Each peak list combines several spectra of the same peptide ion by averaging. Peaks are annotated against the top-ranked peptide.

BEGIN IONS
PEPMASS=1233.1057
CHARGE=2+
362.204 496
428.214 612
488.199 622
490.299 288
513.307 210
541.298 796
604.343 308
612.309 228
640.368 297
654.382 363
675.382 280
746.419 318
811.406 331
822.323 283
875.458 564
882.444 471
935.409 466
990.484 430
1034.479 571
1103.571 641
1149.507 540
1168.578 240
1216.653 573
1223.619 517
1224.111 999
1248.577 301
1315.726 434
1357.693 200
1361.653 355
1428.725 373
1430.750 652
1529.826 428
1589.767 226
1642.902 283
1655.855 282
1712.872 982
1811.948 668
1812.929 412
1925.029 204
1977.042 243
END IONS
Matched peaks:
362.204  y4
490.299  y5
604.343  y6
675.382  y7
746.419  y8
875.458  y9
990.484  y10
1103.571  y11
1216.653  y12
1315.726  y13
1430.750  y14
1529.826  y15
1642.902  y16
488.199  b4
1224.111  precursor-H2O^2
Peptide candidates:
#1 KDEDGN[Deamidated]YLVDVILDEAANKGTGK (99%)
PTMs: deamidation on N6
Formula: C105H169N27O41
Monoisotopic mass: 2464.1969 Da
Explained intensity: 42%
Backbone bonds with an ion: 14 of 22
Protein's organism: Escherichia coli
Order taken from the database: K1-D4, G5-Y7, G20-K23

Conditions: Species sampled: Escherichia coli. For these spectra the fragmentation method was HCD.